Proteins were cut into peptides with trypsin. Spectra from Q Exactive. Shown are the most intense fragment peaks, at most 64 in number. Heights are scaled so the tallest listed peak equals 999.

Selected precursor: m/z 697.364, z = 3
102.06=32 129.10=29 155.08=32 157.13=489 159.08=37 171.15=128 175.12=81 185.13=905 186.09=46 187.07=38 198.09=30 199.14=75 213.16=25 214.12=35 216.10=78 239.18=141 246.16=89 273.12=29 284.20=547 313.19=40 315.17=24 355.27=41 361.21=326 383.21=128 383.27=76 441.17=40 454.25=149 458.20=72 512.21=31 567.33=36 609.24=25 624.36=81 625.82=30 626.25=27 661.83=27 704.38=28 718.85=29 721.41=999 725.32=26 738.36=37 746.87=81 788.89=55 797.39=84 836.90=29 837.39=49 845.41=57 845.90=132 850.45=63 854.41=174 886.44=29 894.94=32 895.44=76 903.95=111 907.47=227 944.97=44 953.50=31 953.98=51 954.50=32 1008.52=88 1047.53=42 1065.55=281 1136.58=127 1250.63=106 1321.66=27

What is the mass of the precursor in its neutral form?
2089.070 Da, from (m/z − 1.00728) × 3.

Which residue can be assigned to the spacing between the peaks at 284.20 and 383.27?
For a gap of 99.07, the match is valine (V), with residue mass 99.07.

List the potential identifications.
ALVVNTGNANAGTGEPGLAHAR
Confidence in the match: near certain, 99%

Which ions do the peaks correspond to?
- 175.12: y1+
- 246.16: y2+
- 383.21: y3+
- 454.25: y4+
- 567.33: y5+
- 624.36: y6+
- 721.41: y7+
- 361.21: y7++
- 850.45: y8+
- 907.47: y9+
- 1008.52: y10+
- 1065.55: y11+
- 1136.58: y12+
- 1250.63: y13+
- 625.82: y13++
- 1321.66: y14+
- 746.87: y16++
- 797.39: y17++
- 854.41: y18++
- 903.95: y19++
- 185.13: b2+
- 284.20: b3+
- 383.27: b4+
- 954.50: b10+
- 704.38: y7-NH3+
- 1047.53: y11-H2O+
- 845.41: y18-H2O++
- 845.90: y18-NH3++
- 894.94: y19-H2O++
- 895.44: y19-NH3++
- 944.97: y20-NH3++
- 157.13: a2+
- 355.27: a4+
- 155.08: int PG
- 159.08: int TG
- 171.15: int VV-CO
- 186.09: int NA
- 187.07: int GE
- 198.09: int NT-H2O
- 199.14: int VV
- 213.16: int LV
- 214.12: int VN
- 216.10: int NT
- 273.12: int NTG
- 313.19: int VVN
- 315.17: int VNT
- 102.06: Imm-E